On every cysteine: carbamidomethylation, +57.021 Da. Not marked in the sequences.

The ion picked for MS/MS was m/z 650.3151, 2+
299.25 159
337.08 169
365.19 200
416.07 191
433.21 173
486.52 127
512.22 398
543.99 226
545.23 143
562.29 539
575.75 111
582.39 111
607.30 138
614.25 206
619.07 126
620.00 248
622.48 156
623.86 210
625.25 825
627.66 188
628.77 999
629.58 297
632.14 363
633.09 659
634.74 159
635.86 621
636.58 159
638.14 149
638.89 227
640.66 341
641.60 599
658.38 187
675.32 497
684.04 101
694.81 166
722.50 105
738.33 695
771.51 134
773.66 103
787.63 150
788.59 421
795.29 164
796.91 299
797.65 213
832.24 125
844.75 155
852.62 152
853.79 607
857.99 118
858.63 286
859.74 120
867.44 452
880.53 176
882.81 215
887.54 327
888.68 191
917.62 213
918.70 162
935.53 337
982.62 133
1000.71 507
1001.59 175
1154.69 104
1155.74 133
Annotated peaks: 433.21: y4, 562.29: y5, 675.32: y6, 788.59: y7, 935.53: y8, 365.19: b3, 512.22: b4, 625.25: b5, 738.33: b6, 867.44: b7, 607.30: b5-18, 337.08: a3, 641.60: precursor-18^2
Interpretation: [+43.0058]-TGYFLLEDGNK
Probability correct: 0.90
PTMs: carbamylation on the N-terminus | Elemental formula: C58H86N14O20 | Precursor error: +1.0 ppm | Share of listed intensity explained: 32% | Cleavages seen: 5 of 10 | Organism: Bacillus subtilis | Precursor neutral mass: 1298.616 Da | Residues the ladder does not order: T1-Y3, D8-K11

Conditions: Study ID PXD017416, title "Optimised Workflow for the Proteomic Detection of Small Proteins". The sample under study is from Bacillus subtilis subsp. subtilis str. 168. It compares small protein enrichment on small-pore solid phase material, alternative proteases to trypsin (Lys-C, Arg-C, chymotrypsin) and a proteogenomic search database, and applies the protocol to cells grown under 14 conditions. Conditions of this sample: strain: 168 trp+; material: cells; extract: Lys-C digest; method: LTQ Orbitrap Elite, CID. For digestion, trypsin was used. The fragments were produced by CID. Fragment tolerance: 0.5 m/z.